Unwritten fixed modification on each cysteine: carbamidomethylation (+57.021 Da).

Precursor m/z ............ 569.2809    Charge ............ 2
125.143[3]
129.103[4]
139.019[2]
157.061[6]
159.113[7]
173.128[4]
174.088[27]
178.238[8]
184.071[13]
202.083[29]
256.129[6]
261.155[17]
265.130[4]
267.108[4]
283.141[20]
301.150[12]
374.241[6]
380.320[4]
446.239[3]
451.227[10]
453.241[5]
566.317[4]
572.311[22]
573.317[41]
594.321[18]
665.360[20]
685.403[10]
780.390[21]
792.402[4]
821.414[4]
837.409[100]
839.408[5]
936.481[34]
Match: NSVGN[+0.9840]AGYLNK (prob. 0.99)
Elemental formula: C48H76N14O18
Share of listed intensity explained: 67%
Backbone bonds with an ion: 7 of 10
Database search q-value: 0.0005
Observed mass: 1136.547 Da
Fragment assignments:
y1-H2O	129.103
a2	174.088
b2-H2O	184.071
b2	202.083
y2	261.155
b3-H2O	283.141
b3	301.150
y3	374.241
y5	594.321
y6	665.360
y7	780.390
y8	837.409
y9	936.481

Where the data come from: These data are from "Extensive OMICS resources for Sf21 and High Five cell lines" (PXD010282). Organisms in this study: Spodoptera frugiperda and Trichoplusia ni. The sample: strain: High Five; material: cells; extract: tryptic peptides, high pH reversed-phase prefractionated; method: MaxQuant Andromeda peak list, HCD FTMS. Proteolysis was carried out with trypsin. The software merged each recognised isotope cluster into one peak at charge 1.